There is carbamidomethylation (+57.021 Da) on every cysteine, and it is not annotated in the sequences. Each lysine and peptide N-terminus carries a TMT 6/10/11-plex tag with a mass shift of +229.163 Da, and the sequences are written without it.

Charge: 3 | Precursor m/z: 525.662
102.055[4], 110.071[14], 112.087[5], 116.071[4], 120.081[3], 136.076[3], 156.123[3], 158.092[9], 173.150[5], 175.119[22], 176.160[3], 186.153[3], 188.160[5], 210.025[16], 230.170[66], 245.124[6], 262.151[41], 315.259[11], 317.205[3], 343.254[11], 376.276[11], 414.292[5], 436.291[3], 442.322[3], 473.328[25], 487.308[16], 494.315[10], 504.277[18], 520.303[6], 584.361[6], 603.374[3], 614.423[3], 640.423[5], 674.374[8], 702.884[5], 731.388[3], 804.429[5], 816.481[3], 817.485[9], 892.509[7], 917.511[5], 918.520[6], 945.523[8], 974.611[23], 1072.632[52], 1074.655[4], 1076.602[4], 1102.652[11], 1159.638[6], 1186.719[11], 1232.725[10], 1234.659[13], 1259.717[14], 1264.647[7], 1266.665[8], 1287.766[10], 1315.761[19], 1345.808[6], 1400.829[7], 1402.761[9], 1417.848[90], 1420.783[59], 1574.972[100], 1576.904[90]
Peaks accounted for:
- imm E, 102.055
- whole tag, 230.170
- a(1), 315.259
- b(1), 343.254
- y(1), 376.276
- b(2), 414.292
- y(2), 473.328
- b(5)++, 487.308
- y(3)-H2O, 584.361
- y(5), 804.429
- a(6), 1074.655
- b(6), 1102.652
- y(7), 1232.725
- precursor, 1574.972
Rank 1: LAKSDEPK 90%
Modified residues: only the fixed ones; Formula: C62[13C]12H126N13[15N]3O20; Calculated monoisotopic mass: 1573.9648 Da; Bond coverage: 6 of 7; Protein match: Histone H1.0 (H1-0, P07305); Order not shown by the fragments: S4-D5

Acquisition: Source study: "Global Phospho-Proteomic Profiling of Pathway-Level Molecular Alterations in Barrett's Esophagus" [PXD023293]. Species: Homo sapiens. Recorded for this sample: material: esophageal biopsy; multiplexed: Barrett's esophagus, paired adjacent normal and non-Barrett's control biopsies. Peptides were produced with trypsin as the protease. The mass spectrometer was Q Exactive HF-X. Multiply charged fragments may be listed at their singly charged m/z, since the data were charge-deconvoluted.